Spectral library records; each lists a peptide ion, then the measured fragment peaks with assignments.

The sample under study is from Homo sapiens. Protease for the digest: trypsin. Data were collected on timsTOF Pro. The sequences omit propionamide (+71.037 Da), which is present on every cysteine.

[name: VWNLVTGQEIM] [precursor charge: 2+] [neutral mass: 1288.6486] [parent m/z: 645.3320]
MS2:
271.106:217;
286.141:281;
300.167:566;
321.676:287;
326.197:203;
328.207:205;
331.195:265;
343.147:276;
371.188:236;
372.200:329 = a3;
393.220:371;
396.186:315;
400.198:498 = b3;
407.190:253;
414.199:217;
416.184:217;
432.196:250;
436.143:298;
437.228:329;
442.207:338;
448.211:220;
464.213:436;
471.262:200;
485.286:377 = a4;
513.287:999 = b4;
534.221:208;
546.233:267;
586.239:298;
588.303:357;
589.325:205;
592.241:203;
602.329:225;
612.349:650 = b5;
612.362:222;
615.341:262;
615.353:239;
615.782:228;
640.239:338;
669.408:234;
675.199:211;
678.315:276 = y6;
689.356:459;
697.373:307;
701.390:515;
708.032:220;
713.404:236 = b6;
742.375:546;
760.240:310;
763.381:211;
800.458:262;
808.381:253;
817.456:253;
873.459:214;
898.478:256 = b8;
955.538:265;
964.480:228;
972.527:239;
973.365:279;
981.513:220;
984.431:217;
1005.593:211;
1027.515:577 = b9;
1028.535:310;
1063.405:214
END
Reliability: 0.99

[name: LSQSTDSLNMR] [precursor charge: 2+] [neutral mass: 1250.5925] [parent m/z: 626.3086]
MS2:
371.192:77;
375.227:46;
403.180:63 = y3-17;
416.221:50;
420.204:222 = y3;
432.247:107;
496.288:44;
499.250:46 = b5-18;
500.215:43;
508.738:43;
509.755:40;
517.242:314 = y9-18^2;
518.237:58;
533.287:89 = y4;
539.803:74;
540.291:56;
546.271:58;
547.288:61;
560.761:54 = y10-18^2;
561.308:42;
561.751:42;
574.265:83;
579.317:176;
586.285:58;
594.795:41;
603.815:52;
604.317:125;
608.296:73;
617.819:151;
618.312:77;
620.319:433 = y5;
622.314:38;
639.358:53;
673.334:116;
678.383:98;
717.335:43 = y6-18;
719.328:45 = b7;
733.406:51;
735.348:499 = y6;
741.391:122;
821.414:51;
834.471:134;
836.393:540 = y7;
875.419:45;
877.430:48;
881.500:54;
905.414:80 = y8-18;
907.456:47;
912.445:60;
923.425:999 = y8;
939.395:38;
940.412:48;
949.499:369;
952.484:43;
1008.550:53;
1034.463:159 = y9-17;
1038.479:59;
1041.493:77;
1051.483:224 = y9;
1077.577:39;
1103.480:52;
1114.609:38;
1121.492:104 = y10-17;
1138.511:221 = y10
END
Reliability: 0.99